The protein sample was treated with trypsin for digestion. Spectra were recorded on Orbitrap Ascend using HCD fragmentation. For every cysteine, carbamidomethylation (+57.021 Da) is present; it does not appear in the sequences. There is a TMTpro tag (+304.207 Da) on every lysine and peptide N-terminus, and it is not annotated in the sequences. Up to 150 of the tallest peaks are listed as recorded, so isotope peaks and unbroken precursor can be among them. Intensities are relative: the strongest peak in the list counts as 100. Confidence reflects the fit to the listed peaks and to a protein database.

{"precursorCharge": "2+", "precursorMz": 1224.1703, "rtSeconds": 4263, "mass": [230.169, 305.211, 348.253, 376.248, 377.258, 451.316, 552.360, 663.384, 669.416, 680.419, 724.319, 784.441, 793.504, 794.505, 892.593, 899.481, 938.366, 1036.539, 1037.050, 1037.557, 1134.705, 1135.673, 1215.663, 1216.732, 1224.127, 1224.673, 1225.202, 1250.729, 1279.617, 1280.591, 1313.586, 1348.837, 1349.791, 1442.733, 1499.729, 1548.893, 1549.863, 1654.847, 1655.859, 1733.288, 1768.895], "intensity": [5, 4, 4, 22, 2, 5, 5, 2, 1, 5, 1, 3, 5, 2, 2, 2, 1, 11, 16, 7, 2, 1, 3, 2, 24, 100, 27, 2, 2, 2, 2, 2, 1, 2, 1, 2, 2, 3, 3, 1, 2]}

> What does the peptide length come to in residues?
Number of residues: 17.

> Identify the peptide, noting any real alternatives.
APPVDDAEVDELVLQTK 0.99

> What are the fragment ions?
* 305.21 = cleaved tag
* 348.25 = a1
* 376.25 = b1
* 451.32 = y1
* 552.36 = y2
* 663.38 = y3-NH3
* 669.42 = b4
* 680.42 = y3
* 784.44 = b5
* 793.50 = y4
* 794.51 = y4+i
* 892.59 = y5
* 899.48 = b6
* 1036.54 = y16(2+)
* 1037.05 = y16(2+)+i
* 1037.56 = y16(2+)+2i
* 1134.71 = y7
* 1215.66 = precursor-NH3(2+)
* 1548.89 = y11
* 1654.85 = b13
* 1655.86 = b13+i

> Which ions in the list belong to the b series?
b1, b4, b5, b6 and b13.

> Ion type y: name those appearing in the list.
y1, y2, y3, y4, y5, y7, y11 and y16.

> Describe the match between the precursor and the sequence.
The calculated m/z equals 1224.1799; accordingly, the error equals -7.8 ppm.

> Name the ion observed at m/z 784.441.
m/z 784.441 corresponds to b5, i.e. the first 5 residues (APPVD), charge 1+.